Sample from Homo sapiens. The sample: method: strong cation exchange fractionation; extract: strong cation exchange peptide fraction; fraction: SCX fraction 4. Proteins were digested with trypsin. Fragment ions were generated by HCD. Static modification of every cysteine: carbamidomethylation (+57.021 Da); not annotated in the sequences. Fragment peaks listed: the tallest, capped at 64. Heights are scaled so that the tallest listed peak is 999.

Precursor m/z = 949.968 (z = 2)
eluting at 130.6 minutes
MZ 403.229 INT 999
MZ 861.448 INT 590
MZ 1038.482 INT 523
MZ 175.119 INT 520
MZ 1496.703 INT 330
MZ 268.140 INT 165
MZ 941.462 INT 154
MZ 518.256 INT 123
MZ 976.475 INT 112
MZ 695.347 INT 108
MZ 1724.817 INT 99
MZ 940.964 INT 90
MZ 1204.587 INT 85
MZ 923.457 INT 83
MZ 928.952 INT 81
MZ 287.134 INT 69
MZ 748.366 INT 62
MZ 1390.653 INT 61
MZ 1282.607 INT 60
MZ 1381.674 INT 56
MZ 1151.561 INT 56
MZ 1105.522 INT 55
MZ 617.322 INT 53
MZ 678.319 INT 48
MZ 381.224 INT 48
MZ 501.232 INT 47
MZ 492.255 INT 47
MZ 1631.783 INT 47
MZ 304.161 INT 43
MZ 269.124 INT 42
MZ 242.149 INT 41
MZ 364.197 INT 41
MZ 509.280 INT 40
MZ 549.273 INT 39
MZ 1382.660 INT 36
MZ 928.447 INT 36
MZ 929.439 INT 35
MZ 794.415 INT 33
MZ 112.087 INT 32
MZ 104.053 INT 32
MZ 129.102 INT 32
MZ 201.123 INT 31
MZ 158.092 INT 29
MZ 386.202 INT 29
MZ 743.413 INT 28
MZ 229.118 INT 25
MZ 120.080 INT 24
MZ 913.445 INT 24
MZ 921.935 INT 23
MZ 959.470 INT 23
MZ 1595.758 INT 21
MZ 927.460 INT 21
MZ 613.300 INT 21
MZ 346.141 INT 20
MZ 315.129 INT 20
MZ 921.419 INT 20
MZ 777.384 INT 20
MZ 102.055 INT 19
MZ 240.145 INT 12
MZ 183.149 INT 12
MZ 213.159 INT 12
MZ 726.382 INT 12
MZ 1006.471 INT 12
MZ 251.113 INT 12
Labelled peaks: 102.055 (imm E), 104.053 (imm M), 112.087 (imm R-NH3), 158.092 (y1-NH3), 175.119 (y1), 201.123 (internal EV-CO), 229.118 (internal EV), 240.145 (a2), 242.149 (internal LQ), 251.113 (b2-NH3), 268.140 (b2), 287.134 (y2-NH3), 304.161 (y2), 315.129 (internal QGE), 346.141 (internal MVD), 364.197 (b3-NH3), 381.224 (b3), 386.202 (y3-NH3), 403.229 (y3), 492.255 (b4-NH3), 501.232 (y4-NH3), 509.280 (b4), 518.256 (y4), 549.273 (b5-NH3), 617.322 (y5), 678.319 (b6-NH3), 695.347 (b6), 748.366 (y6), 777.384 (b7-NH3), 794.415 (b7), 861.448 (y7), 923.457 (b8), 940.964 (prec-H2O(2+)), 941.462 (prec-H2O(2+) iso1), 976.475 (y8), 1038.482 (b9), 1105.522 (y9), 1151.561 (b10), 1204.587 (y10), 1282.607 (b11), 1381.674 (b12), 1390.653 (y12), 1496.703 (b13), 1595.758 (b14), 1631.783 (y14), 1724.817 (b15)
Assignment: [Gln->pyro-Glu]-QRLQGEVEDLMVDVER, 99%
Molecular formula: C79H131N23O29S
Monoisotopic mass: 1897.9204 Da
Species: Homo sapiens
Order not fixed by the main ion series: Q1-R2, G5-E6